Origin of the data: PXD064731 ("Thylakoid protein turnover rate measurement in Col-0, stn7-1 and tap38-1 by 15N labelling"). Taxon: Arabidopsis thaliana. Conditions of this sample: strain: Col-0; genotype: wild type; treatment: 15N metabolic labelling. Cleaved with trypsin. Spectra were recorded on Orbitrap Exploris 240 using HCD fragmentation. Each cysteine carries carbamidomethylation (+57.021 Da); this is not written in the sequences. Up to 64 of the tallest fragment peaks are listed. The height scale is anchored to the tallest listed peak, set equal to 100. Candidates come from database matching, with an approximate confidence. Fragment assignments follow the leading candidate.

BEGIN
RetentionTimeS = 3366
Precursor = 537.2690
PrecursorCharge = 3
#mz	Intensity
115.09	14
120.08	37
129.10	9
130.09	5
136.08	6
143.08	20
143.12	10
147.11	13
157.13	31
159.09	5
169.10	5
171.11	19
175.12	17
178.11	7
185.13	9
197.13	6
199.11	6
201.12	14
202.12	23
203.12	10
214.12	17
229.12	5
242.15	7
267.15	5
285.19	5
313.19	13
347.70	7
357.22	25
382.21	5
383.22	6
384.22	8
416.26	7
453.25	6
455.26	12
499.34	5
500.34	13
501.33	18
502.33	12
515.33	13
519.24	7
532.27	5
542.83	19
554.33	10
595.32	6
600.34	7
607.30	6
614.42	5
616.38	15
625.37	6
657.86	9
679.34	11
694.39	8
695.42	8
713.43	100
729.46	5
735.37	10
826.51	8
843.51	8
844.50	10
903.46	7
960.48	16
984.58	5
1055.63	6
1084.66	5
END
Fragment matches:
| m/z | ion |
|---|---|
| 147.11 | y_1 |
| 607.30 | y_6 |
| 735.37 | y_8 |
| 129.10 | y_1-H2O |
| 130.09 | y_1-NH3 |
| 120.08 | immonium F |
Hits:
* DPIFGLTMGASSQASK	tentative, 60%
* something unlisted	tentative, 40%
Neutral mass: 1608.785 Da
Likely co-fragmented peptide: AAAVAAVASAIPTVAAVR [z=3] - b_2 143.08, y_1 175.12, b_3 214.12, b_4 313.19, b_5 384.22, y_4 416.26, b_6 455.26, y_5 515.33, b_7 554.33, y_6 616.38, b_8 625.37, y_7 713.43, y_10 984.58